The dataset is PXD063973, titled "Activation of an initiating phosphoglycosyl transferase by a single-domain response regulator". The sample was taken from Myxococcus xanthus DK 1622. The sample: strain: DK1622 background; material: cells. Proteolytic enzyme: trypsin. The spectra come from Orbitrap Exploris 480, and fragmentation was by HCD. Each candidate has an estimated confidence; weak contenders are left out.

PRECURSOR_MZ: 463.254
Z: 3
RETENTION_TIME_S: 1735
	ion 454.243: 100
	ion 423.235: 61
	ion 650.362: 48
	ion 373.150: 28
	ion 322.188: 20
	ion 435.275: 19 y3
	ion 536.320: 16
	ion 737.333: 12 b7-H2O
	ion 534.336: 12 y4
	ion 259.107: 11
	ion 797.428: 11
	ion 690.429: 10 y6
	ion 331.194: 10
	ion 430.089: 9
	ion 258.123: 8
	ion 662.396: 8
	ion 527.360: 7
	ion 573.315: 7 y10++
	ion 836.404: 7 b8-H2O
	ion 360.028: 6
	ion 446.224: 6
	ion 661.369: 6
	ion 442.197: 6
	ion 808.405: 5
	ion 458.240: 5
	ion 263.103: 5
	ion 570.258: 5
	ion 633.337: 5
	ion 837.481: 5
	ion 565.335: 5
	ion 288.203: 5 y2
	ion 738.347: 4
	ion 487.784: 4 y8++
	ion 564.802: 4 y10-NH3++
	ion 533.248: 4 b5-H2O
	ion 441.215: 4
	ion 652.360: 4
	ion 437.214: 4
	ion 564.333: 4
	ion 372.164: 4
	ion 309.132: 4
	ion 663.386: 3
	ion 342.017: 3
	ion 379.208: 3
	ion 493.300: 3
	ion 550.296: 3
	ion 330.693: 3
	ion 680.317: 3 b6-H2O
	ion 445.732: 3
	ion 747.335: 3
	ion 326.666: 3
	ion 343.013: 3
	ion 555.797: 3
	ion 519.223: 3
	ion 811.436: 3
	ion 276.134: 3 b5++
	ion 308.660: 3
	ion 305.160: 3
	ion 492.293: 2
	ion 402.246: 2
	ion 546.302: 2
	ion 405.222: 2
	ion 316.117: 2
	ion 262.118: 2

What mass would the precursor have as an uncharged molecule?
1386.740 Da, the result of (m/z minus 1.00728) times 3.

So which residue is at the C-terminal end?
Arginine, written R.

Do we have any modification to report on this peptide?
No.

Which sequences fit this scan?
ELGNHFGVVFLR
Conf.: confident, 99%
Could also be: none found